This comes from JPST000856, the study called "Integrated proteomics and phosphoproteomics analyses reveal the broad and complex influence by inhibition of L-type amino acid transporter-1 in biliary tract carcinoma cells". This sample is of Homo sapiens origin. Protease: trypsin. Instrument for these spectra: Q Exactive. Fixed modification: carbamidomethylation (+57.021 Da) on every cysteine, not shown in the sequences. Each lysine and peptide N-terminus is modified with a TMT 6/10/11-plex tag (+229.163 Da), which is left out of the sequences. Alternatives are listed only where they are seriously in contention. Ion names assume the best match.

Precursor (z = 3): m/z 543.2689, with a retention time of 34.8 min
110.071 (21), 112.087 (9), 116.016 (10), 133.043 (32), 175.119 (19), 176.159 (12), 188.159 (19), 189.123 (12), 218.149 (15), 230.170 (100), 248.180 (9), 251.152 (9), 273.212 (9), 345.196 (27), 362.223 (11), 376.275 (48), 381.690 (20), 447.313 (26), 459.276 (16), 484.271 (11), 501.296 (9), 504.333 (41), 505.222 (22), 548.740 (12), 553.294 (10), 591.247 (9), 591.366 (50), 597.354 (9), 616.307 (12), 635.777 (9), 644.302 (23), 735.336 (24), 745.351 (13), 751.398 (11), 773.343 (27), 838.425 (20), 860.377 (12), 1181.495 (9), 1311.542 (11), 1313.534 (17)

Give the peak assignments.
y1 = 376.275 | y2 = 447.313 | y3 = 504.333 | y4 = 591.366 | y5 = 751.398 | y6 = 838.425 | b1 = 345.196 | b2 = 501.296 | b2++ = 251.152 | b8 = 1181.495 | b8++ = 591.247 | b2-NH3 = 484.271 | b3-NH3 = 644.302 | b4-NH3 = 773.343 | b5-NH3 = 860.377 | Imm-R-NH3 = 112.087 | Imm-C(cam) = 133.043 | intact tag = 230.170

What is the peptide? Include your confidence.
1) DRCESCSGAK (prob. 99%)